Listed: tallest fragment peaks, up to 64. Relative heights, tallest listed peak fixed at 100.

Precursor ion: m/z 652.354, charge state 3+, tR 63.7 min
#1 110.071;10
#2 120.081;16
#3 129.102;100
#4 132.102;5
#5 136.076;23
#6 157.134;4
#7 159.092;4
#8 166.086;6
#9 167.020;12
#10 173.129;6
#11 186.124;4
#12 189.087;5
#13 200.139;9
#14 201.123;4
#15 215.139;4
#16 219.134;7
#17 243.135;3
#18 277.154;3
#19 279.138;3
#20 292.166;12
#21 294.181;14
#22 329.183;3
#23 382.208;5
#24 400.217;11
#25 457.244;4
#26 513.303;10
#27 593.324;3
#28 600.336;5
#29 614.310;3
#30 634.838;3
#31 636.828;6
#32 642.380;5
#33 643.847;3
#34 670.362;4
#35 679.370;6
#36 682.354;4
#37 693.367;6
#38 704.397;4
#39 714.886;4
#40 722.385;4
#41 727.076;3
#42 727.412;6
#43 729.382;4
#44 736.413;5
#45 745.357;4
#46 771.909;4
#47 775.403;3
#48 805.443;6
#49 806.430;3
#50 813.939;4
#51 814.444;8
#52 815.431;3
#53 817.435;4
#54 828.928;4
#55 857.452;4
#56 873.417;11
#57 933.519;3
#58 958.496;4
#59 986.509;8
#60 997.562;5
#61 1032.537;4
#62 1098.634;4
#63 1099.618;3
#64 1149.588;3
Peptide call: (ac)-SAKAISEQTGKELLYKF (0.99)
Formula: C89H143N21O28; Matched intensity: 33%; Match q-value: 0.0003; From protein: ATP-citrate synthase (ACLY, P53396); Residues: 2-18; Protein's organism: Homo sapiens; Precursor neutral mass: 1954.040 Da; Order taken from the database: S1-K3, G10-E12
Peaks accounted for: 166.086 is y1, 294.181 is y2, 457.244 is y3, 997.562 is y8, 1098.634 is y9, 813.939 is y14 2+, 329.183 is b3, 400.217 is b4, 513.303 is b5, 600.336 is b6, 729.382 is b7, 857.452 is b8, 958.496 is b9, 636.828 is b12 2+, 693.367 is b13 2+, 277.154 is y2-NH3, 805.443 is y14-NH3 2+, 382.208 is b4-H2O, 120.081 is imm(F), 136.076 is imm(Y), 814.444 is y14 2+ M+1

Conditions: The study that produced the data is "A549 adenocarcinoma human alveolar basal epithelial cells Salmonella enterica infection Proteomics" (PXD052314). The study's record names Escherichia coli and Homo sapiens. The sample: strain: A549; material: cells. Measurement was carried out with no protease digestion. Tandem mass spectra were obtained on Orbitrap Exploris 480 by means of HCD fragmentation.